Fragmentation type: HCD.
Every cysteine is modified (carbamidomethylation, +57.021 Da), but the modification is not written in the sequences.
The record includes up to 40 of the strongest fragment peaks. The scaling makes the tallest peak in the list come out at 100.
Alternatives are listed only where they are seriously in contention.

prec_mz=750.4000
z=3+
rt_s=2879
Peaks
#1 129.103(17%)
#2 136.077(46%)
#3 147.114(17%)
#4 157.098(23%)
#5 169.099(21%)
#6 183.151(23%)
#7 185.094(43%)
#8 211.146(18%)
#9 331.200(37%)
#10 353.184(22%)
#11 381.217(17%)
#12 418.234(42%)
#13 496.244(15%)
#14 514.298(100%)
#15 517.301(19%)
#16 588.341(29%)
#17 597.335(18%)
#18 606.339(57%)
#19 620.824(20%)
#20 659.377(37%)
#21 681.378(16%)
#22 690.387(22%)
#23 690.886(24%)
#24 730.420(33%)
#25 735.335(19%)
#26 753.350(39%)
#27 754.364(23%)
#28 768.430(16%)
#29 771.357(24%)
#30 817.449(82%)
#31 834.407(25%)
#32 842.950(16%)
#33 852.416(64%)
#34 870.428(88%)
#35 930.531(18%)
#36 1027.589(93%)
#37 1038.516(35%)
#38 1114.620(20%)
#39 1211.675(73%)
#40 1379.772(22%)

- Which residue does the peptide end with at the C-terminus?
  K (lysine).

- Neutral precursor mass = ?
  2248.178 Da [(m/z − 1.00728) × 3].

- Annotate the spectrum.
  147.114 y1 | 331.200 y3 | 418.234 y4 | 517.301 y5 | 588.341 y6 | 659.377 y7 | 730.420 y8 | 817.449 y9 | 930.531 y10 | 1027.589 y11 | 514.298 y11++ | 1114.620 y12 | 1211.675 y13 | 606.339 y13++ | 1379.772 y15 | 690.387 y15++ | 496.244 b5 | 771.357 b8 | 870.428 b9 | 1038.516 b11 | 129.103 y1-H2O | 157.098 y3-H2O++ | 597.335 y13-H2O++ | 681.378 y15-H2O++ | 753.350 b8-H2O | 852.416 b9-H2O | 185.094 a2 | 169.099 int PA | 183.151 int PL-CO | 211.146 int PL | 353.184 int PAPS | 381.217 int PSPV | 690.886 y15++ isotope

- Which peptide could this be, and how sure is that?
  DPSPVSSTVPAPSPLSAAAVSPSK
Confidence: 99%

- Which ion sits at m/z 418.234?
  Identity of m/z 418.234: y4 - the last 4 residues (SPSK), charge 1+.

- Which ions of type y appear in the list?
  y1, y3, y4, y5, y6, y7, y8, y9, y10, y11, y12, y13 and y15.

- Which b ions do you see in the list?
  b5, b8, b9 and b11.